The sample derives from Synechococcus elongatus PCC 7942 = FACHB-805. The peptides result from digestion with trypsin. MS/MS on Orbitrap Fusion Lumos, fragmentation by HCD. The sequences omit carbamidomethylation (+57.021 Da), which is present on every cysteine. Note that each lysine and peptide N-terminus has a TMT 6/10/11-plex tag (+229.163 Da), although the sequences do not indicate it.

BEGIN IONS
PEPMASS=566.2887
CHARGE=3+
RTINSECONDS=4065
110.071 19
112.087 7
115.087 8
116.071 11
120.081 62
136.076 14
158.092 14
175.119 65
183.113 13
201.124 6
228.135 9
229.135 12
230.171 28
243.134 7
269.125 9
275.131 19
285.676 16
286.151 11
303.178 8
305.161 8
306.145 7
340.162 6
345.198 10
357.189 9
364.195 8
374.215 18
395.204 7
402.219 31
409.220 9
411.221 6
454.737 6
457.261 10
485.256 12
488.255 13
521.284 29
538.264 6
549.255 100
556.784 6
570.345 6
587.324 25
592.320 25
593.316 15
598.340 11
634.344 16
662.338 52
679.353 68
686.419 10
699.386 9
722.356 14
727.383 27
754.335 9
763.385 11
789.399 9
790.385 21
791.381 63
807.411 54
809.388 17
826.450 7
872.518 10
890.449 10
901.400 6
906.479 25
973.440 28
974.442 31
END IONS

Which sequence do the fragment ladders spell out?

The precursor appears at m/z 566.2887 with charge 3+; its neutral mass is 1695.844 Da.

y series from the C-terminal end, starting value H2O + H+ (19.018):
y1 175.119: +156.101 = R
y2 303.178: +128.059 = Q
y3 374.215: +71.037 = A
y4 521.284: +147.069 = F
y5 592.320: +71.036 = A
y6 679.353: +87.033 = S
y7 807.411: +128.058 = Q
y8 906.479: +99.068 = V
From the last y ion to the intact peptide (MH+): 790.37 = a stretch that the mass alone does not identify

In the b series, reading runs from the N-terminus and begins at a proton (1.007):
b1 345.198: +344.191 = a gap consistent with D, after taking off the terminal +229.16
b2 402.219: +57.021 = G
b3 549.255: +147.036 = M(+15.99)
b4 662.338: +113.083 = L/I
b5 791.381: +129.043 = E
b6 890.449: +99.068 = V

Result: [344.191]GM[Oxidation]LEVQSAFAQR, incomplete where a mass is shown. Mass does not tell L from I, so L stands for either.

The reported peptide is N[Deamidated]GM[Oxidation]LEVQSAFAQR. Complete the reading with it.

[TMT6plex]-N[Deamidated] accounts for the 344.191 gap (calc. 344.190).
Its calculated mass is 1695.845 Da, and the precursor gives 1695.844.

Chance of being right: 99%
Fragment matches: 112.087 immonium R-NH3, 120.081 immonium F, 158.092 y1-NH3, 175.119 y1, 228.135 VQ internal, 230.171 whole tag, 243.134 LE internal, 286.151 y2-NH3, 303.178 y2, 306.145 SAF internal, 345.198 b1, 357.189 y3-NH3, 374.215 y3, 395.204 y7-H2O^2, 402.219 b2, 485.256 b3-CH4SO, 521.284 y4, 549.255 b3, 592.320 y5, 593.316 y5 iso1, 598.340 b4-CH4SO, 634.344 a4, 662.338 b4, 679.353 y6, 727.383 b5-CH4SO, 763.385 a5, 789.399 y7-H2O, 790.385 y7-NH3, 791.381 b5, 807.411 y7, 826.450 b6-CH4SO, 890.449 b6, 906.479 y8